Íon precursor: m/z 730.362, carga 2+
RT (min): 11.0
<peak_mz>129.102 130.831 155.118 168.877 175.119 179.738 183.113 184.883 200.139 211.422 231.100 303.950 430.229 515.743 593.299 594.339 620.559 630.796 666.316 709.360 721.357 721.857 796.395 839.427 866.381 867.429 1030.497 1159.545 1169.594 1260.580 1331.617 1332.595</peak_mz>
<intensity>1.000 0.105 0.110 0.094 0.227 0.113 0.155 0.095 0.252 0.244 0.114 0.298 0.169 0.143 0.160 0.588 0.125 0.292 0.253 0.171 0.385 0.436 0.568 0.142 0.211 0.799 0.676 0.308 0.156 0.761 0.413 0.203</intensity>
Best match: KATEYASDQKYR
ID confidence: 0.99
Chemical formula: C63H98N18O22 | From protein: Nebulin (Neb, A0A571BF58) | Protein positions: 2189-2200 | Protein's organism: Mus musculus | Observed mass: 1458.709 Da | Stretches of unproven order: Q9-Y11
Ions assigned:
867.429  y7
1260.580  y10
1030.497  y8
594.339  y4
796.395  y6
721.857  p-NH3++
1331.617  y11
721.357  p-H2O++
1159.545  y9
630.796  y10++
666.316  y11++
200.139  b2
175.119  y1
866.381  b8
709.360  y5
430.229  b4
593.299  b5
183.113  b2-NH3
515.743  y8++
231.100  internal TE

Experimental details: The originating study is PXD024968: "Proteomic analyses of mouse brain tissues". This one is from Mus musculus. Protease: trypsin. Fragment spectra were generated by HCD and measured on Q Exactive HF.